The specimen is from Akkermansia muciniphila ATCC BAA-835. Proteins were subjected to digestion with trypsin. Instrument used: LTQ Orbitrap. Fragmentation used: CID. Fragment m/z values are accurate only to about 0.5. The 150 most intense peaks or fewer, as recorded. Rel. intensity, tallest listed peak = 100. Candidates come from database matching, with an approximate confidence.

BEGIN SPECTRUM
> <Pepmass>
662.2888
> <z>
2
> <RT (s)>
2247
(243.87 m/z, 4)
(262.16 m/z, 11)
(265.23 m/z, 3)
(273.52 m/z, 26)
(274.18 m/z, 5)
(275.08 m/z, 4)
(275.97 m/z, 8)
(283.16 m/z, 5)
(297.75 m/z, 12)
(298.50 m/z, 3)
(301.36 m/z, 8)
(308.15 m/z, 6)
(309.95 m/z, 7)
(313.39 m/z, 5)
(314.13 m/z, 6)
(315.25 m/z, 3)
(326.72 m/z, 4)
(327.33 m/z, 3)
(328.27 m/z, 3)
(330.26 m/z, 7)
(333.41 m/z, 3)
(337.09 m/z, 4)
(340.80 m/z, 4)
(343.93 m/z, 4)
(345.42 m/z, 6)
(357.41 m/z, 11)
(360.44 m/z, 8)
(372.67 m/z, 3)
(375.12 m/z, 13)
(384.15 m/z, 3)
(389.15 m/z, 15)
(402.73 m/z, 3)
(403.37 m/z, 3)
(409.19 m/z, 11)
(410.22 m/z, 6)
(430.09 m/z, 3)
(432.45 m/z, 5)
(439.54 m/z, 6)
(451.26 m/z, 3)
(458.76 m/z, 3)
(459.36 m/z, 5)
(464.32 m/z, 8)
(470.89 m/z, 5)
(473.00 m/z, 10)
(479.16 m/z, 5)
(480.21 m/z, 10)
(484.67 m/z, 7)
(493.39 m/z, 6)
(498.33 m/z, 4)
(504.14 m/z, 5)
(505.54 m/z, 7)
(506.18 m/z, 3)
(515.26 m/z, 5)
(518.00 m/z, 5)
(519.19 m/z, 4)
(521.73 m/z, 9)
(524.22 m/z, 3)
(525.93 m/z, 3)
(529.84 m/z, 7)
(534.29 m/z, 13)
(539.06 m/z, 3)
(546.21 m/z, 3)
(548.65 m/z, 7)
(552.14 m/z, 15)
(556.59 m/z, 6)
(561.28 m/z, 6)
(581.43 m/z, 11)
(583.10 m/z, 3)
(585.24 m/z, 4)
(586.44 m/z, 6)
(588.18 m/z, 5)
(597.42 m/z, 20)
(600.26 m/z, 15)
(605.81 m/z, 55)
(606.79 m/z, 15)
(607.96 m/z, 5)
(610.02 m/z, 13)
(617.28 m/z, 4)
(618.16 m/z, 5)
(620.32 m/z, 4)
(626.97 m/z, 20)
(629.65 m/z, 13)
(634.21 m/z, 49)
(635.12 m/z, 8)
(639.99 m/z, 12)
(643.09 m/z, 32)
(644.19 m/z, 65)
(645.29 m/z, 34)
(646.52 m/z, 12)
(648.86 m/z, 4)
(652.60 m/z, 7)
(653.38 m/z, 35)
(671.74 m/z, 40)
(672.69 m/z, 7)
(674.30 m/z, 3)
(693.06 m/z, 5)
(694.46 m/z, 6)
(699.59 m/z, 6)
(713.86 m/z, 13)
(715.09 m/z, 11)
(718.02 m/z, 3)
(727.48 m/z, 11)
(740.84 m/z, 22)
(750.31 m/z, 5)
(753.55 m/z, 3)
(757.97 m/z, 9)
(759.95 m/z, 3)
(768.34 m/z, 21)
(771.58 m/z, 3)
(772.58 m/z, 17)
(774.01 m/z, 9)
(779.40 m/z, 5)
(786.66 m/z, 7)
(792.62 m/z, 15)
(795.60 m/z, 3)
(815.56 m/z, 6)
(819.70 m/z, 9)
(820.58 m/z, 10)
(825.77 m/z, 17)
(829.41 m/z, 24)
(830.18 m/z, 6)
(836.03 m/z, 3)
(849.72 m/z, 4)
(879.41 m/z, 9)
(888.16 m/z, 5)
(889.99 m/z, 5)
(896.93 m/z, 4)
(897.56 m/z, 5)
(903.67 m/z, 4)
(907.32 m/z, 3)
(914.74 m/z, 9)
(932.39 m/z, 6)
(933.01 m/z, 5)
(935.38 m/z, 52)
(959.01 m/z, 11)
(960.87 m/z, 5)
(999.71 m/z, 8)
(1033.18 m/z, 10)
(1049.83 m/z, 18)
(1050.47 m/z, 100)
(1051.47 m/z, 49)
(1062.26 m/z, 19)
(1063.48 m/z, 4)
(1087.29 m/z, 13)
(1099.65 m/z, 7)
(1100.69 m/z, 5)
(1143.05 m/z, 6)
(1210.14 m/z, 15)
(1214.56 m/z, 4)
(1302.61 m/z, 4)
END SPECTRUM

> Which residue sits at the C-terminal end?
Arginine, written R.

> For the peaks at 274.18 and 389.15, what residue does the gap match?
The residue mass of aspartate (D) is 115.03, which matches the gap of 114.97.

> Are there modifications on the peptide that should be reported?
Yes, it has carbamidomethylation on C2.

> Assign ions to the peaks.
y2 = 262.16, b2 = 274.18, b3 = 389.15, y3 = 409.19, a4 = 524.22, b4-H2O = 534.29, b4 = 552.14, y9²⁺ = 605.81, parent-H2O²⁺ = 653.38, b6-H2O = 750.31, b6 = 768.34, y6 = 772.58, y7 = 935.38, y8 = 1050.47, y8 isotope = 1051.47, b8 = 1062.26

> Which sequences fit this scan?
IC(+57.02)DYTDFFSR (0.99)